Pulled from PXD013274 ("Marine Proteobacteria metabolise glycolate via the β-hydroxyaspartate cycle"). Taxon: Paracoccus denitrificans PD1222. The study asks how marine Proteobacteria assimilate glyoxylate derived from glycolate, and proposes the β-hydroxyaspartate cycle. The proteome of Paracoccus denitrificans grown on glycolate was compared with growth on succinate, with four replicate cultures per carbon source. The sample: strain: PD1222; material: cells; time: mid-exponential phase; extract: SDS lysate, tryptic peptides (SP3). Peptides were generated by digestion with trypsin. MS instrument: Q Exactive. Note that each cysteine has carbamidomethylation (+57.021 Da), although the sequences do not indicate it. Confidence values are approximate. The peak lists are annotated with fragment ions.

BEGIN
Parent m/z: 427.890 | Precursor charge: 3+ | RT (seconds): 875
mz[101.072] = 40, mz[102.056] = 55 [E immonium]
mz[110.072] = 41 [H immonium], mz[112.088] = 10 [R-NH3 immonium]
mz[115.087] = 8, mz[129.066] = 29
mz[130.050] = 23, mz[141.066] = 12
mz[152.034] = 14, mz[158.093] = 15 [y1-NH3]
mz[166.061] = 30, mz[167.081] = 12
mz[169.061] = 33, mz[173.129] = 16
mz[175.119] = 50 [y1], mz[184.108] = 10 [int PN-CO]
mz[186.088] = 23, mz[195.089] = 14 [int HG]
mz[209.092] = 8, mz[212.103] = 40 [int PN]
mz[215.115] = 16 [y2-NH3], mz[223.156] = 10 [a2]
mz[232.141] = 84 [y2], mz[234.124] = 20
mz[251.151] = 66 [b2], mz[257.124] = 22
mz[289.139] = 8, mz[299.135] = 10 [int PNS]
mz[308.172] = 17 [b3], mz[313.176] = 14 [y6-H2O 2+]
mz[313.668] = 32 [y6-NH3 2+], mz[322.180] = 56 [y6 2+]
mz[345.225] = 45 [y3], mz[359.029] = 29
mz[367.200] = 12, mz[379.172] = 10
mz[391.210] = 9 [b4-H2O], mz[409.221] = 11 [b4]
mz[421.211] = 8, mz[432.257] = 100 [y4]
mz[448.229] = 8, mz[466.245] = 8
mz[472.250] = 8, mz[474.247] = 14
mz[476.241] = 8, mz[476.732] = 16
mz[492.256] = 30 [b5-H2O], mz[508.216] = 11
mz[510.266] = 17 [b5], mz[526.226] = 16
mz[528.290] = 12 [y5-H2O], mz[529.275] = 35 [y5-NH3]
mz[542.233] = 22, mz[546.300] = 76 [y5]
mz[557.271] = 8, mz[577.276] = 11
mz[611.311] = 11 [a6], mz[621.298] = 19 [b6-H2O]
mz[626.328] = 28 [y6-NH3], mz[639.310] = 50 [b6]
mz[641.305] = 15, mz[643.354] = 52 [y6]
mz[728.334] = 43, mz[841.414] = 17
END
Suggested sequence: IHGTTEPNSIGR [very strong]
Molecular formula: C53H88N18O19 | Theoretical neutral mass: 1280.6473 Da | Explained intensity: 65% | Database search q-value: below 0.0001 | From protein: ErfK/YbiS/YcfS/YnhG family protein (Pden_0522, A1AZE0) | Location: 151-162 | Neutral mass: 1280.648 Da | Stretches of unproven order: I1-H2
Probably mixed in: GQGAQLSVDHDR (3+), giving b2 186.088, y4 542.233, y5 641.305, y6 728.334, y7 841.414